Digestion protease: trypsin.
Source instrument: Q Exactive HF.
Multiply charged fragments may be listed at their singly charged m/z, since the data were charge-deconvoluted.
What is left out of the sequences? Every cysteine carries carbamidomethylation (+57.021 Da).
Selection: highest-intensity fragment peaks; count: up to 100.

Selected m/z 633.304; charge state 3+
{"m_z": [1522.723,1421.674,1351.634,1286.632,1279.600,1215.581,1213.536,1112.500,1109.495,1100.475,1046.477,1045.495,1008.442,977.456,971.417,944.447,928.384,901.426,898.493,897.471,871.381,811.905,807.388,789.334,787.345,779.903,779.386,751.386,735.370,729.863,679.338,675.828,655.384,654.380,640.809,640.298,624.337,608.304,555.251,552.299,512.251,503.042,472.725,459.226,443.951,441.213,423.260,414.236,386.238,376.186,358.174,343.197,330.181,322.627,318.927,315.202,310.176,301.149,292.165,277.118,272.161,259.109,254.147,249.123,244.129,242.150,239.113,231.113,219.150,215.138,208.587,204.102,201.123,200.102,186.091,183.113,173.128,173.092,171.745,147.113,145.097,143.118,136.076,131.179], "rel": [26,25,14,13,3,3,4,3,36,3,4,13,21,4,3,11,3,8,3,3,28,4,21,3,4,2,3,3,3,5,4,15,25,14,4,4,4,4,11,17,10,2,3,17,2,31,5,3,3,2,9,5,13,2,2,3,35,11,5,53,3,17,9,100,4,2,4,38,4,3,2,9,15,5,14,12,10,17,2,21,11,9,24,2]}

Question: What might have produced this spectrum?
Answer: EFVTAAGITHGM[+15.9949]DELYK
Assignment confidence: 99%
Competing matches: n/a

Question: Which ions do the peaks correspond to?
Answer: immonium Y (136.076), int TA-CO (145.097), y1+ (147.113), int TA (173.092), int VT-CO (173.128), int VT-H2O (183.113), int AAG (200.102), int VT (201.123), int IT (215.138), int TH (239.113), int AGI (242.150), int TAA (244.129), a2+ (249.123), int VTA-H2O (254.147), b2-H2O+ (259.109), int VTA (272.161), b2+ (277.118), y2-H2O+ (292.165), int TAAG (301.149), y2+ (310.176), int VTAA (343.197), b3-H2O+ (358.174), b3+ (376.186), y3+ (423.260), b4-H2O+ (459.226), y4+ (552.299), y9++ (555.251), y11-CH4SO++ (608.304), y11++ (640.298), y12++ (675.828), y7-CH4SO+ (807.388), y7+ (871.381), y8-CH4SO+ (944.447), y8+ (1008.442), y9-CH4SO+ (1045.495), y9+ (1109.495), y11+ (1279.600), y12-CH4SO+ (1286.632), y13+ (1421.674), y14+ (1522.723)

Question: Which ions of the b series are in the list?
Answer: b2 and b3.

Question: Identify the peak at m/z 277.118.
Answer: Assignment for m/z 277.118: b2+, i.e. the first 2 residues (EF), charge 1+.

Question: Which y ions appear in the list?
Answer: y1, y2, y3, y4, y7, y8, y9, y11, y12, y13 and y14.

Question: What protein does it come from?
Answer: Green fluorescent protein (GFP, P42212, Aequorea victoria), residues 222 to 238.